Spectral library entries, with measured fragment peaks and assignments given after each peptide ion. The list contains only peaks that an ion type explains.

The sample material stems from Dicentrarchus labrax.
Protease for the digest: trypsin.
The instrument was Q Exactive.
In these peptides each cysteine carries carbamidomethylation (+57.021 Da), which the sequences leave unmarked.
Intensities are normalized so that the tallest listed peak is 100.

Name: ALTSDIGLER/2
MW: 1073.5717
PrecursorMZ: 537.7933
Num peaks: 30
84.04 3 imm E-H2O
86.10 81 imm L/I
157.13 100 a2
161.09 8 TS-CO internal
171.08 5 TS-H2O internal
171.11 3 IG internal
175.12 15 y1
185.13 44 b2
187.14 3 LT-CO internal
189.09 6 TS internal
215.14 5 LT internal
268.17 4 b3-H2O
286.10 8 TSD-H2O internal
286.18 8 b3
287.13 2 y2-NH3
304.11 11 TSD internal
304.16 3 y2
355.20 2 b4-H2O
417.24 4 y3
436.73 3 y8-H2O^2+
457.24 2 y4-NH3
470.23 4 b5-H2O
474.27 46 y4
493.27 4 y9-H2O^2+
528.79 4 precursor-H2O^2+
587.35 43 y5
702.38 24 y6
789.41 27 y7
872.44 3 y8-H2O
890.46 36 y8
Match confidence: very strong, 99%

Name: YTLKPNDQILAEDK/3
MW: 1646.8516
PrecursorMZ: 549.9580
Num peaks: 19
129.10 99 y1-H2O
136.08 100 imm Y
147.11 11 y1
237.12 28 a2
242.19 9 LK internal
262.14 29 y2
265.12 14 b2
327.13 8 PND internal
373.17 11 y3-H2O
391.18 7 y3
455.18 11 PNDQ internal
462.22 30 y4
571.79 7 y10^2+
575.30 39 y5
627.32 20 y11-NH3^2+
688.39 16 y6
799.42 10 y7-NH3
960.48 11 b8
1142.57 27 y10
Match confidence: very strong, 99%

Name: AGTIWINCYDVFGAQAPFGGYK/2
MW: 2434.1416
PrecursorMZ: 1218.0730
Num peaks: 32
212.10 13 b3-H2O
230.11 15 b3
272.17 12 IW-CO internal
275.08 6 NC internal
300.17 16 IW internal
315.20 9 a4
325.19 19 b4-H2O
343.20 11 b4
359.17 4 PFGG internal
367.20 6 y3
424.22 18 y4
501.28 11 a5
511.27 20 b5-H2O
522.23 6 PFGGY internal
529.28 21 b5
553.17 7 NCYD internal
571.29 5 y5
624.35 9 b6-H2O
642.36 10 b6
668.34 100 y6
739.38 40 y7
850.41 11 y8-NH3
867.43 10 y8
938.47 10 y9
995.49 37 y10
1142.56 38 y11
1241.63 13 y12
1356.66 16 y13
1519.72 12 y14
1679.75 11 y15
1793.79 27 y16
1906.87 12 y17
Match confidence: very strong, 99%